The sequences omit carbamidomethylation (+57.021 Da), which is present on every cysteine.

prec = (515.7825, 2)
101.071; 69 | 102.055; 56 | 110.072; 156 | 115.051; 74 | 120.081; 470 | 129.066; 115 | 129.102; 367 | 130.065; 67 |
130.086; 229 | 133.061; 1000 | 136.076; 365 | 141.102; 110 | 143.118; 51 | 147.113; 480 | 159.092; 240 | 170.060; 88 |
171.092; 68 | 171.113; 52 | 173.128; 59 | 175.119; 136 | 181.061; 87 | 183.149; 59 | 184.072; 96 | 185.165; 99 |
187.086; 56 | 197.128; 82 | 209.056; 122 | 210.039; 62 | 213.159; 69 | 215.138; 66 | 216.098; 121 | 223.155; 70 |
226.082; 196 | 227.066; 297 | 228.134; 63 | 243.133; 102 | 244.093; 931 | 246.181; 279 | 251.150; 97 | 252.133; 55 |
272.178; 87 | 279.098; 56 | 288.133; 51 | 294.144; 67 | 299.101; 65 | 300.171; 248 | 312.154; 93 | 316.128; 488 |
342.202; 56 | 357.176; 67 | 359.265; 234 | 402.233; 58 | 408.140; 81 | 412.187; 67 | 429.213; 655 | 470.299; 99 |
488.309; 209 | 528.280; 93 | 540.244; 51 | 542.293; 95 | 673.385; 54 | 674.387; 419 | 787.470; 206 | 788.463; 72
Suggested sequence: DQIWELVK
Posterior probability: 0.99
Theoretical neutral mass: 1029.5495 Da
Error: +0.9 ppm
Matched intensity: 49%
Source protein: 3'(2'),5'-bisphosphate nucleotidase (NCU04069, Q7RZE9)
Location: 158-165
Species: Neurospora crassa
Observed mass: 1029.550 Da
Order taken from the database: D1-Q2
Peak labels:
101.071; 69 (immonium Q) | 102.055; 56 (immonium E) | 110.072; 156 (unassigned) | 115.051; 74 (unassigned) | 120.081; 470 (unassigned) | 129.066; 115 (unassigned) | 129.102; 367 (y1-H2O) | 130.065; 67 (unassigned) |
130.086; 229 (y1-NH3) | 133.061; 1000 (unassigned) | 136.076; 365 (unassigned) | 141.102; 110 (unassigned) | 143.118; 51 (unassigned) | 147.113; 480 (y1) | 159.092; 240 (immonium W) | 170.060; 88 (unassigned) |
171.092; 68 (unassigned) | 171.113; 52 (unassigned) | 173.128; 59 (unassigned) | 175.119; 136 (unassigned) | 181.061; 87 (unassigned) | 183.149; 59 (unassigned) | 184.072; 96 (unassigned) | 185.165; 99 (unassigned) |
187.086; 56 (unassigned) | 197.128; 82 (unassigned) | 209.056; 122 (unassigned) | 210.039; 62 (unassigned) | 213.159; 69 (unassigned) | 215.138; 66 (unassigned) | 216.098; 121 (a2) | 223.155; 70 (unassigned) |
226.082; 196 (b2-H2O) | 227.066; 297 (b2-NH3) | 228.134; 63 (unassigned) | 243.133; 102 (unassigned) | 244.093; 931 (b2) | 246.181; 279 (y2) | 251.150; 97 (unassigned) | 252.133; 55 (unassigned) |
272.178; 87 (unassigned) | 279.098; 56 (unassigned) | 288.133; 51 (unassigned) | 294.144; 67 (unassigned) | 299.101; 65 (unassigned) | 300.171; 248 (unassigned) | 312.154; 93 (unassigned) | 316.128; 488 (unassigned) |
342.202; 56 (internal ELV) | 357.176; 67 (b3) | 359.265; 234 (y3) | 402.233; 58 (unassigned) | 408.140; 81 (unassigned) | 412.187; 67 (unassigned) | 429.213; 655 (internal IWE) | 470.299; 99 (y4-H2O) |
488.309; 209 (y4) | 528.280; 93 (internal WELV) | 540.244; 51 (unassigned) | 542.293; 95 (internal IWEL) | 673.385; 54 (unassigned) | 674.387; 419 (y5) | 787.470; 206 (y6) | 788.463; 72 (unassigned)

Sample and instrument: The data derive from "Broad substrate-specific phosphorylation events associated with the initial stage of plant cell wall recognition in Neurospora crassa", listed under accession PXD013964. Species: Neurospora crassa. Sample details: strain: FGSC 2489; genotype: wild type; medium: Vogel's salts, pre-grown on 2% sucrose; treatment: glucomannodextrins; dose: 2 mM; time: 2 minute. The peptides come from proteins digested with trypsin. The instrument was Q Exactive.